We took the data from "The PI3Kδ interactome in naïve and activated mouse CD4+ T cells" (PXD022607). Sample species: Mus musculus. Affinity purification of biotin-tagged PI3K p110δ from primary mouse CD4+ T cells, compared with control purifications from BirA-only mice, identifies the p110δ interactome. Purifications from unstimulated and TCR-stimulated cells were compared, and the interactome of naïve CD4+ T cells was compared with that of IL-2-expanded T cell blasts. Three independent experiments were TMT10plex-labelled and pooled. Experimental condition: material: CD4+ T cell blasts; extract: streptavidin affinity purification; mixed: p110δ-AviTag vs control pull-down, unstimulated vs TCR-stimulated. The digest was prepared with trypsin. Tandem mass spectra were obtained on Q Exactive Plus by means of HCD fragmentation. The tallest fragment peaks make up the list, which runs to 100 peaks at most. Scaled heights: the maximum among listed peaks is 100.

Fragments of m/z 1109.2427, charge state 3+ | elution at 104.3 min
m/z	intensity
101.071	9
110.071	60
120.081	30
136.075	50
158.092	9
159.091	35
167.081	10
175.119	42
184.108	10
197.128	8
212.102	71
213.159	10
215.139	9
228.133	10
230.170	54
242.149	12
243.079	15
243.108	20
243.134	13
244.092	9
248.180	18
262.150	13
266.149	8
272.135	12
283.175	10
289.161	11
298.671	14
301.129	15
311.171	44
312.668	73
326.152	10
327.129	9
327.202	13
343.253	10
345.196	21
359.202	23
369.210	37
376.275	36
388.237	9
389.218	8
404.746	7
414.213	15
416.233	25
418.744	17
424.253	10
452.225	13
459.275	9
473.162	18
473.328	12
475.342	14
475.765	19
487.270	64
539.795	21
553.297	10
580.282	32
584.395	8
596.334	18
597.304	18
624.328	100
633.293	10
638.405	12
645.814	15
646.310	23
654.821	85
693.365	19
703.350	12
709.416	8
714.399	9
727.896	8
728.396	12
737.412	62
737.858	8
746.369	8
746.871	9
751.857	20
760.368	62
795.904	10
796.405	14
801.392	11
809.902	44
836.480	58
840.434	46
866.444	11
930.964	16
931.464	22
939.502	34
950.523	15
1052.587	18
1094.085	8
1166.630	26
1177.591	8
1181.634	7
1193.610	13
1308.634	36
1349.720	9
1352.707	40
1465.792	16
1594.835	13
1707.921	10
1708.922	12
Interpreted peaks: y1 +R (175.119), y2 +N (289.161), y3 +Y (452.225), y4 +Q (580.282), y5 +I (693.365), y6 +F (840.434), y7 +V (939.502), y8 +L (1052.587), y9 +N (1166.630), y10 +W (1352.707), y11 +I (1465.792), y12 +E (1594.835), y13 +L (1707.921), b1 +(tmt)-D (345.196), b2 +A (416.233), b3 +A (487.270), b4 +H (624.328), b4++ (312.668), b5 +L (737.412), b5++ (369.210), b6 +V (836.480), b6++ (418.744), b7 +N (950.523), b7++ (475.765), b8++ +Q (539.795), b9 +D (1193.610), b9++ (597.304), b10 +D (1308.634), b10++ (654.821), b11++ +P (703.350), b12++ +N (760.368), b13++ +V (809.902), b14++ +L (866.444), b15++ +E (930.964), y1-NH3 (158.092), y2-NH3 (272.135), b10-H2O++ (645.814), b10-NH3++ (646.310), b12-NH3++ (751.857), b13-NH3++ (801.392), a2 (388.237), a3 (459.275), a4 (596.334), a5 (709.416), int(PN-CO) (184.108), int(PN) (212.102), int(LV) (213.159), int(LE-CO) (215.139), int(NL) (228.133), int(IQ) (242.149), int(NQ) (243.108), int(LE) (243.134), int(QD) (244.092), int(WN) (301.129), int(PNV) (311.171), int(DPN) (327.129), int(LVN) (327.202), int(FIQ) (389.218), int(IWN) (414.213), int(PNVL) (424.253), int(NQDD) (473.162), int(PNVLE) (553.297), Imm-Q (101.071), Imm-H (110.071), Imm-F (120.081), Imm-Y (136.075), Imm-W (159.091), tag ion (230.170), b15++ 13C (931.464), y13 13C (1708.922)
Ranked matches:
1. (tmt)-DAAHLVNQDDPNVLEIWNLVFIQYNR (secure)
Mods: a TMT 6/10/11-plex tag on the N-terminus | Mass error: -0.9 ppm | Explained intensity: 84% | Bonds covered: 25 of 25 | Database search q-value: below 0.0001 | Source protein: Alanine--tRNA ligase, cytoplasmic (Aars1, Q8BGQ7) | Taxon: Mus musculus | Neutral mass: 3324.706 Da